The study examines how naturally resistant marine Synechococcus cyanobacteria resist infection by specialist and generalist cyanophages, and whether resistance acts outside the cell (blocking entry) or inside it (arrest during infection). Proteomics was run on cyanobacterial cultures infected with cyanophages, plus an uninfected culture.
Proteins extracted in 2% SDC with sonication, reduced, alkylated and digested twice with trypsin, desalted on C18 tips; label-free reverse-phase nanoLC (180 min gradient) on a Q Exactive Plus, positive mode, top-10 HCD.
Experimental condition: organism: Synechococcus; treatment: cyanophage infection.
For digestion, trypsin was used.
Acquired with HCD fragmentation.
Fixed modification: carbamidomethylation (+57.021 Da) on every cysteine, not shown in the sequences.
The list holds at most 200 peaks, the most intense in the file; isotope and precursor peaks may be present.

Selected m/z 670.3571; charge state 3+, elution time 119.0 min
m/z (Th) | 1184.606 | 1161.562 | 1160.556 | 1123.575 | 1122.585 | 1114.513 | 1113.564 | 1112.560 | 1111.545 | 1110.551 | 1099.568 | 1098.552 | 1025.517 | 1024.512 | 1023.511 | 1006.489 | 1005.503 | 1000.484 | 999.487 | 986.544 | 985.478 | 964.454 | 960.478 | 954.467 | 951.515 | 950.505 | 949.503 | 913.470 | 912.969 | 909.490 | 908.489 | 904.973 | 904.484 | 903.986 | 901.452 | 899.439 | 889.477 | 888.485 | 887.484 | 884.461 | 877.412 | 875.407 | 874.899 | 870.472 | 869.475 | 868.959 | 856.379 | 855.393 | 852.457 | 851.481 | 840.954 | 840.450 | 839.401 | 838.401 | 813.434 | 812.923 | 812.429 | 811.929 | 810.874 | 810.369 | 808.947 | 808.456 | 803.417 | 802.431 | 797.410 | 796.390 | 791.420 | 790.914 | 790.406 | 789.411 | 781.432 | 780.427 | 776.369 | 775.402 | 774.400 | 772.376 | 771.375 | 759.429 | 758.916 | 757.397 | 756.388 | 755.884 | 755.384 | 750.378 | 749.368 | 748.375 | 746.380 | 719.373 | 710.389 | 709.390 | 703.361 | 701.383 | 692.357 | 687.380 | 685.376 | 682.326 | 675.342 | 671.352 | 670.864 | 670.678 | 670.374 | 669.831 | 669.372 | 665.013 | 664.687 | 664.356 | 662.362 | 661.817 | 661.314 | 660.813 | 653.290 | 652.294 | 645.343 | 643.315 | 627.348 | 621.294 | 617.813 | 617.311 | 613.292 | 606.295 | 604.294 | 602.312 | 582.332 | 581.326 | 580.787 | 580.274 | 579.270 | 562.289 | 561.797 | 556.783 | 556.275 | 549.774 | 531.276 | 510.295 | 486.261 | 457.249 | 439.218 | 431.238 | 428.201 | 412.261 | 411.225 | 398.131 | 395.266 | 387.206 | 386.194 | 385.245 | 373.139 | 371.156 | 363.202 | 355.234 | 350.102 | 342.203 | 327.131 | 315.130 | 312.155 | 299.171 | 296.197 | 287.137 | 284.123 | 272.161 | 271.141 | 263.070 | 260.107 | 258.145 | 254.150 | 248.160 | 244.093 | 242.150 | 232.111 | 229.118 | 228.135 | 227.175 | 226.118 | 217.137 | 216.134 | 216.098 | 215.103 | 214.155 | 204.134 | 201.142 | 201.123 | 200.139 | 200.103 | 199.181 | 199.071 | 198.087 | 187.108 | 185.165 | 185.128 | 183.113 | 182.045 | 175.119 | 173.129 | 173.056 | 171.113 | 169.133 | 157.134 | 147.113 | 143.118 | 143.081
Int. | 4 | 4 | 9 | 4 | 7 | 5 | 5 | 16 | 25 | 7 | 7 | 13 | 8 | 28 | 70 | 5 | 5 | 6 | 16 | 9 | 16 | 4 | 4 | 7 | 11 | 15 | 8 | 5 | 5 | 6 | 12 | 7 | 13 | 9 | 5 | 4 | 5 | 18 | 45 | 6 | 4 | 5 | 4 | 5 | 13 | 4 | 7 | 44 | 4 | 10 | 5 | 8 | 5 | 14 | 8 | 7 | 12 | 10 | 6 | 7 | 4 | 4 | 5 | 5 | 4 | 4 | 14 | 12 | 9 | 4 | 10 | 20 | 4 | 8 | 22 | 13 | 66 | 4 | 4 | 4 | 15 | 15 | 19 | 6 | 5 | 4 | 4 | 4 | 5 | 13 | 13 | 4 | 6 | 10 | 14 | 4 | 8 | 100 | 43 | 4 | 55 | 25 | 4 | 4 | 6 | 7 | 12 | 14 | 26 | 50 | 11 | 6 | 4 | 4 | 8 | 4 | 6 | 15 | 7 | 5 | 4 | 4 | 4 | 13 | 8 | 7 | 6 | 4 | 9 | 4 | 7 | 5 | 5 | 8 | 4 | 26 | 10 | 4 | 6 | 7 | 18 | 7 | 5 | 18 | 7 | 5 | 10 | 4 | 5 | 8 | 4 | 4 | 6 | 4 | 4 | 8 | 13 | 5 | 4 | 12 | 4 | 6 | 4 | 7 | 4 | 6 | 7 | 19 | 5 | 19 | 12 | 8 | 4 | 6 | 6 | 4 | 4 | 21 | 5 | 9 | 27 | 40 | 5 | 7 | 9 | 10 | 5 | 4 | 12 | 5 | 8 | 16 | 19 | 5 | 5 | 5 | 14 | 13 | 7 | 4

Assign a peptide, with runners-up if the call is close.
{"ALTSKADSLVN(deam)GAAQAVYTK": "near certain, 99%"}

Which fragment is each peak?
{"147.113": "y1", "157.134": "a2", "185.128": "b2", "200.103": "int. GAA", "242.150": "b5-H2O²⁺", "244.093": "int. N(deam)GA", "248.160": "y2", "271.141": "int. AAQ", "299.171": "int. QAV", "315.130": "int. N(deam)GAA", "411.225": "y3", "510.295": "y4", "561.797": "y11²⁺", "581.326": "y5", "582.332": "y5 iso1", "664.356": "parent-H2O³⁺", "664.687": "parent-H2O³⁺ iso1", "692.357": "y6-NH3", "709.390": "y6", "710.389": "y6 iso1", "719.373": "y14²⁺", "746.380": "y15-NH3²⁺", "750.378": "b16²⁺", "774.400": "b8", "775.402": "b8 iso1", "780.427": "y7", "781.432": "y7 iso1", "790.914": "b17-H2O²⁺", "791.420": "b17-NH3²⁺", "869.475": "b9-H2O", "870.472": "b9-H2O iso1", "887.484": "b9", "888.485": "b9 iso1", "908.489": "y9", "909.490": "y9 iso1", "912.969": "y18²⁺", "913.470": "y18²⁺ iso1", "986.544": "b10", "1005.503": "y10-H2O", "1006.489": "y10-NH3", "1023.511": "y10", "1024.512": "y10 iso1", "1025.517": "y10 iso2", "1122.585": "y11"}

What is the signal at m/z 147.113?
The signal at m/z 147.113 is annotated y1: the last residue (K), charge 1+.

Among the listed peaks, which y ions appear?
y1, y2, y3, y4, y5, y6, y7, y9, y10, y11, y14 and y18.

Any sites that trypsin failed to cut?
The number of missed sites is 1: after K5.